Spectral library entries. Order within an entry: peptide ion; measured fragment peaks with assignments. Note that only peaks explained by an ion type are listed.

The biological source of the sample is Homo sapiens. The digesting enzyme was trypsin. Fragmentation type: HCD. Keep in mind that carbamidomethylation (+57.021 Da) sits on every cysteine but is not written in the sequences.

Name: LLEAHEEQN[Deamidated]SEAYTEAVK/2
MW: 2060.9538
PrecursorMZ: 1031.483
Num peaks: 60
110.071 273 H immonium
129.102 318 y1-H2O
130.086 351 y1-NH3
136.076 774 Y immonium
147.113 707 y1
181.108 151 internal AH-CO
199.180 616 a2
201.087 244 internal EA
209.103 333 internal AH
227.175 560 b2
231.097 330 internal TE
246.181 863 y2
247.107 229 internal YT-H2O
258.108 107 internal EQ
265.118 170 internal YT
267.108 156 internal HE
302.134 282 internal TEA
317.217 488 y3
320.135 100 internal EAH-H2O
338.146 388 internal EAH
356.217 262 b3
394.161 126 internal YTE
427.253 99 b4
446.262 385 y4
465.198 137 internal EAYT
467.187 267 internal EAHE
524.207 187 internal HEEQ
536.319 829 a5
547.307 700 y5
564.315 771 b5
632.275 162 b11-H2O++
632.774 169 b11-NH3++
641.279 307 b11++
665.358 278 a6
667.793 181 b12-H2O++
675.340 147 b6-H2O
676.796 286 b12++
693.356 999 b6
710.371 342 y6
781.400 322 y7
809.347 182 y14-H2O++
818.359 617 y14++
822.398 620 b7
853.879 348 y15++
909.391 165 y16-H2O++
910.443 158 y8
918.391 187 y16++
950.461 580 b8
997.480 510 y9
1022.463 228 parent-H2O++
1065.480 568 b9
1112.508 765 y10
1152.513 356 b10
1223.526 164 y11-NH3
1263.536 110 b11-H2O
1281.558 546 b11
1334.569 183 b12-H2O
1352.599 828 b12
1369.611 634 y12
1498.649 720 y13
Probability: 99%

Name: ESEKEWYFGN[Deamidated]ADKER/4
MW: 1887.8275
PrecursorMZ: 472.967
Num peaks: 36
102.055 168 a1
120.081 652 F immonium
136.076 999 Y immonium
159.091 347 W immonium
173.055 31 internal GN[Deamidated]
175.119 138 y1
177.102 46 internal FG-CO
189.087 62 a2
199.072 63 b2-H2O
205.098 69 internal FG
217.081 37 b2
240.135 83 internal EK-H2O
258.146 34 internal EK
283.144 164 internal YF-CO
304.163 51 y2
309.664 171 y5++
311.140 38 internal YF
313.150 43 y8+++
320.122 50 internal FGN[Deamidated]
367.177 266 y6++
386.683 39 y7-H2O++
395.688 584 y7++
432.256 129 y3
456.207 62 b4-H2O
460.215 41 y8-H2O++
469.222 588 y8++
515.246 42 y12+++
547.283 164 y4
550.754 164 y9++
585.249 210 b5-H2O
618.319 163 y5
733.347 186 y6
771.331 216 b6-H2O
790.368 379 y7
934.386 59 b7-H2O
937.439 53 y8
Probability: 99%

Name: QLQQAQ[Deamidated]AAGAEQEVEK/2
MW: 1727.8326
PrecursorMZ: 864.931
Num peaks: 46
129.067 35 internal AG
129.103 45 y1-H2O
130.088 19 y1-NH3
147.114 80 y1
200.104 66 internal QA
214.156 362 a2
224.140 132 b2-H2O
225.125 170 b2-NH3
240.099 173 internal EQ-H2O
242.151 220 b2
257.126 156 internal QQ
258.109 67 internal EQ
258.147 121 y2-H2O
276.157 193 y2
328.163 149 internal QQA
329.148 66 internal QAQ[Deamidated]
352.200 163 b3-H2O
353.183 555 b3-NH3
370.210 486 b3
375.227 192 y3
480.265 51 b4-H2O
481.242 426 b4-NH3
498.270 77 b4
504.272 154 y4
552.283 494 b5-NH3
569.310 57 b5
632.329 151 y5
680.343 57 b6-H2O
698.348 48 b6
735.352 280 y14-H2O++
744.357 67 y14++
751.378 190 b7-H2O
752.363 154 b7-NH3
761.372 183 y6
832.407 63 y7
855.925 999 parent-H2O++
889.431 915 y8
960.469 884 y9
1031.505 852 y10
1142.547 236 y11-H2O
1160.550 614 y11
1231.587 585 y12
1342.632 193 y13-NH3
1359.656 393 y13
1470.671 146 y14-NH3
1487.710 180 y14
Probability: 99%

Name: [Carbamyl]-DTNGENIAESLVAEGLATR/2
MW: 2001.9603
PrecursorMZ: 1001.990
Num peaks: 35
102.055 38 E immonium
158.092 40 y1-NH3
175.119 224 y1
216.097 106 internal TN
244.092 40 internal EN
260.086 38 b2
301.111 35 internal NGE
347.202 149 y3
356.116 38 b3-H2O
374.129 51 b3
402.161 33 internal TNGE
413.139 31 b4-H2O
431.151 149 b4
517.308 343 y5
542.184 40 b5-H2O
560.190 47 b5
573.320 34 y11++
646.350 155 y6
656.227 43 b6-H2O
657.208 111 b6-NH3
674.230 39 b6
713.385 46 y14-H2O++
717.389 468 y7
770.292 113 b7-NH3
787.316 298 b7
816.457 217 y8
858.348 40 b8
929.540 119 y9
1016.570 357 y10
1127.603 33 y11-H2O
1145.615 326 y11
1216.654 999 y12
1329.728 188 y13
1443.782 304 y14
1629.829 51 y16
Probability: 99%

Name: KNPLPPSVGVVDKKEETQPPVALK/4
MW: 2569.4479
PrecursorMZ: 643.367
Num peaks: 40
226.118 274 b2-NH3
242.186 142 y2-H2O
243.144 137 b2
244.128 153 internal SVG
256.165 45 internal VGV
260.195 145 y2
264.134 65 internal PPS-H2O
268.164 55 internal PVA
275.671 58 b5++
282.144 110 internal PPS
294.179 143 internal PPV
312.707 50 y6++
325.186 260 internal NPL
331.232 158 y3
340.197 48 b3
343.195 44 internal VDK
365.217 167 internal PPVA
436.255 226 b4-NH3
437.251 42 b9-NH3++
453.281 514 b4
478.299 138 internal PPVAL
527.352 168 y5
550.334 156 b5
624.405 999 y6
706.725 42 y20+++
707.065 64 y20+++ M+1
707.396 104 y20+++ M+2
716.408 215 b7-H2O
717.402 105 b7-NH3
734.417 290 b7
853.504 50 y8
869.483 164 y16++
890.500 127 b9
962.532 49 y18++
982.552 63 y9
1011.076 46 y19++
1059.580 51 y20++
1060.089 109 y20++ M+1
1111.589 104 y10
1239.678 58 y11
Probability: 99%